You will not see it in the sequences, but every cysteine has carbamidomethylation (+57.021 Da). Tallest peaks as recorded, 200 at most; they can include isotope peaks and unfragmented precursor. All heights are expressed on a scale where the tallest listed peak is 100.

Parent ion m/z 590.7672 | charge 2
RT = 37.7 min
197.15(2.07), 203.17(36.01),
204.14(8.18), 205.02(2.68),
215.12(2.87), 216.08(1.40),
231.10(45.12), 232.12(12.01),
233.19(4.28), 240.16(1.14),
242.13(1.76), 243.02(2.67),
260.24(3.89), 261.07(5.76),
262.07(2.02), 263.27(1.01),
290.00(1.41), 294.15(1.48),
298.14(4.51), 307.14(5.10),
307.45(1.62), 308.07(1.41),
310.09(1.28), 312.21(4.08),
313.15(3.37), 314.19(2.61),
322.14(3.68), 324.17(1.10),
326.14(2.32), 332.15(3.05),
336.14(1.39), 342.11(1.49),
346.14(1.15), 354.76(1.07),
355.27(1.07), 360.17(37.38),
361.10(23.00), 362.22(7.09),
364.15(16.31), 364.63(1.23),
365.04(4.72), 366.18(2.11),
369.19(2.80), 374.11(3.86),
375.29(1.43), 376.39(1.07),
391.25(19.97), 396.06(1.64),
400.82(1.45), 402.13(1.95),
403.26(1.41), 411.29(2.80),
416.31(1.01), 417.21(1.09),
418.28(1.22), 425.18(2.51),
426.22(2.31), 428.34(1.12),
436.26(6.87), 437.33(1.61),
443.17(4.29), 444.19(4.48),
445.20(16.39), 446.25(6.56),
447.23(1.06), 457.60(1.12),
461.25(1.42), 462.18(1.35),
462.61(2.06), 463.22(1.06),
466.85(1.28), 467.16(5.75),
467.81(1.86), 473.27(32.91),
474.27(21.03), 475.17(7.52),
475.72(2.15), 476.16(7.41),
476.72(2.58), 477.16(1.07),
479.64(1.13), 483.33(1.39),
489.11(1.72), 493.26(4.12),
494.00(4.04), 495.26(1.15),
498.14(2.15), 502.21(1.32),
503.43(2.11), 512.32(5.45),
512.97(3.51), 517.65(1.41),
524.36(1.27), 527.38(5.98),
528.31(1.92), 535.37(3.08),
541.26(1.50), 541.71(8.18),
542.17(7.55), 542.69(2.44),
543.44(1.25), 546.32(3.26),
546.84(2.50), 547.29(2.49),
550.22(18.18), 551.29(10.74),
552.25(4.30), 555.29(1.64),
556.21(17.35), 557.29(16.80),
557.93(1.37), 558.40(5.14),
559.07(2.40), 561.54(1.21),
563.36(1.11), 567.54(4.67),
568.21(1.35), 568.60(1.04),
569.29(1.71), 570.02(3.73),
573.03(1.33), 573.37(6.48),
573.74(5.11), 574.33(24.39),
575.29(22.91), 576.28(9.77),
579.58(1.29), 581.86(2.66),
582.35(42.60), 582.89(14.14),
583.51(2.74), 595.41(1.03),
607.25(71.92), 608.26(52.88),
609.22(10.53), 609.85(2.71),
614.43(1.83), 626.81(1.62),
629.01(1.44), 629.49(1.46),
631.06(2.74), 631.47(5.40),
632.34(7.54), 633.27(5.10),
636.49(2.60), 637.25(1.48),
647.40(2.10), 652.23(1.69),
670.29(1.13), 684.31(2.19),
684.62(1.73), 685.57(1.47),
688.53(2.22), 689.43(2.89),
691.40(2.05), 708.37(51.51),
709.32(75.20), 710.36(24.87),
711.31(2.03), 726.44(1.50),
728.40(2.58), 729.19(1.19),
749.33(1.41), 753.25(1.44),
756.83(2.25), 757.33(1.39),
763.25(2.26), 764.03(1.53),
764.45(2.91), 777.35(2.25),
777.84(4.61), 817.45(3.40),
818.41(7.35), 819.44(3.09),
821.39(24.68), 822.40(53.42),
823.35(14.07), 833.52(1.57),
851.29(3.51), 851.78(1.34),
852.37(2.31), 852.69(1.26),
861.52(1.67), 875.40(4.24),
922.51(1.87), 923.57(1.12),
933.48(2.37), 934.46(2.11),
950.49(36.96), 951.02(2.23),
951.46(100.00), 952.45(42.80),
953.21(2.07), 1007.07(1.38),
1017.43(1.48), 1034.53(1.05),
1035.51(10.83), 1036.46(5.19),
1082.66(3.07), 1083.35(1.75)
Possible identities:
1. VMEITGGEGCK - 99%
Mods: only the fixed ones; Molecular formula: C47H81N13O18S2; Monoisotopic mass: 1179.5264 Da; Intensity explained: 31%; Bonds covered: 9 of 10; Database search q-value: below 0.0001; Taxon: Prymnesium parvum
Matched peaks: 307.14 (y2 +CK) | 364.15 (y3 +G) | 493.26 (y4 +E) | 550.22 (y5 +G) | 607.25 (y6 +G) | 708.37 (y7 +T) | 821.39 (y8 +I) | 950.49 (y9 +E) | 541.71 (y10(2+) +M) | 231.10 (b2 +VM) | 360.17 (b3 +E) | 473.27 (b4 +I) | 574.33 (b5 +T) | 817.45 (b8 +GGE) | 556.21 (b5-H2O) | 203.17 (a2) | 332.15 (a3) | 445.20 (a4)

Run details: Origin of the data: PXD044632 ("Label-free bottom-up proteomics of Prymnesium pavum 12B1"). The sample originates from Prymnesium parvum. Conditions of this sample: strain: 12B1; material: lyophilized cell pellet; extract: tryptic peptides (urea/SDS lysate). For digestion, trypsin was used. Which instrument and fragmentation? Orbitrap Fusion and CID. Fragment masses are of low resolution, good to about 0.5 m/z.